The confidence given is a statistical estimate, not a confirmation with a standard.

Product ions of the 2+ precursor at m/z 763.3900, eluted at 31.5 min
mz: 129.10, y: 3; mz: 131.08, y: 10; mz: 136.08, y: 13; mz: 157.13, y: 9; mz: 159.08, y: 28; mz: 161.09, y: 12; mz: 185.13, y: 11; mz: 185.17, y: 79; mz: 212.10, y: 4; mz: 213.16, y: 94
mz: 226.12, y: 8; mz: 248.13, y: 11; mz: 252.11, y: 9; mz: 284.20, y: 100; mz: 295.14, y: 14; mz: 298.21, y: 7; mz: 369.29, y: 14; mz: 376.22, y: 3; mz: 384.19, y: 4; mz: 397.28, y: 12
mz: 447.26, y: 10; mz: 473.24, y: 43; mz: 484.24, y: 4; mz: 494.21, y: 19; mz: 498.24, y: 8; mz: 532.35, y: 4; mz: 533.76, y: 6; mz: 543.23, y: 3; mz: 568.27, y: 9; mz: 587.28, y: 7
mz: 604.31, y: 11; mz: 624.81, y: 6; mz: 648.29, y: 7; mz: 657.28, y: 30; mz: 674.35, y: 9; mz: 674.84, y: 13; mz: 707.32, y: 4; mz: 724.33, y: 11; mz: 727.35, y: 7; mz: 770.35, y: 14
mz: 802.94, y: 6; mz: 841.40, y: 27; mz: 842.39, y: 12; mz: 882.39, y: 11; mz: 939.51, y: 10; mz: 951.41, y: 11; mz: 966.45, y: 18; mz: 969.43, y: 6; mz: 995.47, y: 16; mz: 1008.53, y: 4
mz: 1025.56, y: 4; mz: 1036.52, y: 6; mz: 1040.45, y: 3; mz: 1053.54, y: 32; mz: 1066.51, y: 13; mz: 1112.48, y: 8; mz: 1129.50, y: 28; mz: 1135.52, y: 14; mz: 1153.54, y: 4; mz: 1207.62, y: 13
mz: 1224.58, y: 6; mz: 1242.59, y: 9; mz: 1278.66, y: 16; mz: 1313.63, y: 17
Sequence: VLALYNQHNPGASAA (confident, 99%)
Intensity explained: 74%
Bond coverage: 10 of 14
Source protein: Transforming growth factor beta-1 proprotein (TGFB1, P01137)
Position in protein: 339-353
Protein's organism: Homo sapiens
Residues whose order the peaks leave open: V1-L2, N6-Q7, P10-G11
Identified fragments: 131.08: AS-28 internal; 136.08: imm(Y); 157.13: LA-28 internal; 159.08: AS internal; 161.09: y2; 185.13: LA internal; 185.17: a2; 212.10: NP internal; 213.16: b2; 226.12: PGA internal; 248.13: y3; 252.11: HN internal; 284.20: b3; 298.21: LAL internal; 369.29: a4; 384.19: PGASA internal; 397.28: b4; 473.24: y6; 494.21: NQHN internal; 543.23: YNQH internal; 587.28: y7; 604.31: b11^2; 674.35: b13-18^2; 674.84: b13-17^2; 724.33: y8; 939.51: b8; 966.45: y10; 1025.56: a9; 1036.52: b9-17; 1053.54: b9; 1112.48: y11-17; 1129.50: y11; 1207.62: b11; 1224.58: y12-18; 1242.59: y12; 1278.66: b12; 1313.63: y13

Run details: The biological material was derived from Homo sapiens. Which fragmentation method? HCD.